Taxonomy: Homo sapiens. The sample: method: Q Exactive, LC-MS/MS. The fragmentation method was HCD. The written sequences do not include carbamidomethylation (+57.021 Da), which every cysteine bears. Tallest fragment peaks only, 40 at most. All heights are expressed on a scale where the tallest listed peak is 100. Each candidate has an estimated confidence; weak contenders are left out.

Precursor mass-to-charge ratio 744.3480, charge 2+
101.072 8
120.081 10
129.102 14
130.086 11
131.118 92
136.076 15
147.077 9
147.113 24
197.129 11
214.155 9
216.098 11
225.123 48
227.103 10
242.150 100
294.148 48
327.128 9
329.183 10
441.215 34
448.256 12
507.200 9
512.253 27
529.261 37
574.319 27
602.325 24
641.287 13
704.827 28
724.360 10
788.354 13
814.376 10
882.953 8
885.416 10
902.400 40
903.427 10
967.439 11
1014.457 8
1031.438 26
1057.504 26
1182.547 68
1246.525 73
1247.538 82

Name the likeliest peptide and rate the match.
LQSQENFEAFM[+15.9949]K
Certainty: 0.99

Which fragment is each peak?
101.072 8 immonium Q
120.081 10 immonium F
129.102 14 y1-H2O+
130.086 11 y1-NH3+
131.118 92 ?
136.076 15 ?
147.077 9 ?
147.113 24 y1+
197.129 11 ?
214.155 9 a2+
216.098 11 internal-QS
225.123 48 b2-NH3+
227.103 10 ?
242.150 100 b2+
294.148 48 y2+
327.128 9 ?
329.183 10 b3+
441.215 34 y3+
448.256 12 y4-CH4SO+
507.200 9 ?
512.253 27 y4+
529.261 37 ?
574.319 27 ?
602.325 24 ?
641.287 13 y5+
704.827 28 ?
724.360 10 y6-CH4SO+
788.354 13 y6+
814.376 10 ?
882.953 8 ?
885.416 10 ?
902.400 40 y7+
903.427 10 ?
967.439 11 ?
1014.457 8 ?
1031.438 26 y8+
1057.504 26 ?
1182.547 68 y10-CH4SO+
1246.525 73 y10+
1247.538 82 y10+ 13C

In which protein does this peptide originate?
Fatty acid-binding protein, liver (FABP1, P07148), residues 9 to 20.

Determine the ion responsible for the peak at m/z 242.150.
The peak at m/z 242.150 is b2+: the first 2 residues (LQ), charge 1+.